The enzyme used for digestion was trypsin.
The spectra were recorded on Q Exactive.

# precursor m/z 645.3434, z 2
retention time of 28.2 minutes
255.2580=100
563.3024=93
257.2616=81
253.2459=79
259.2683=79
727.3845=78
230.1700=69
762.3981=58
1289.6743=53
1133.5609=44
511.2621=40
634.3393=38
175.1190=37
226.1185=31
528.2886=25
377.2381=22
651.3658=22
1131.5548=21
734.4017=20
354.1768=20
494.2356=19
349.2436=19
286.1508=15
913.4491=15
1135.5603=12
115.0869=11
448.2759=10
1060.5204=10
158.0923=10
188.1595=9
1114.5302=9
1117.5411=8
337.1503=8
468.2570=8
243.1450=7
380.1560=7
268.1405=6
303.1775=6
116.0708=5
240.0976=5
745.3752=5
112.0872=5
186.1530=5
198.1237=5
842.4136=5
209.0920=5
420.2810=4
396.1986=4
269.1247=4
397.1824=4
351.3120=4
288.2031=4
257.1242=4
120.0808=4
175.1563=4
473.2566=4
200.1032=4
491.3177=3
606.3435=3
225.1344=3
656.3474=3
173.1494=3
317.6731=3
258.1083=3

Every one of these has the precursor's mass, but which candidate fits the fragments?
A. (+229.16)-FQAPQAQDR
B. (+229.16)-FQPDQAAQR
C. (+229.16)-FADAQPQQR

C
Looking at matched b and y ions, we get 3 for A, 4 for B and 12 for C.

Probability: 0.99
Peaks accounted for: 112.0872 = imm(R-NH3), 120.0808 = imm(F), 158.0923 = y1-NH3, 175.1190 = y1, 230.1700 = cleaved tag, 258.1083 = internal ADA, 286.1508 = y2-NH3, 303.1775 = y2, 349.2436 = a1, 354.1768 = internal QPQ, 377.2381 = b1, 420.2810 = a2, 448.2759 = b2, 511.2621 = y4-NH3, 528.2886 = y4, 563.3024 = b3, 606.3435 = a4, 634.3393 = b4, 656.3474 = y5, 727.3845 = y6, 734.4017 = a5, 745.3752 = b5-NH3, 762.3981 = b5, 842.4136 = y7, 913.4491 = y8, 1289.6743 = p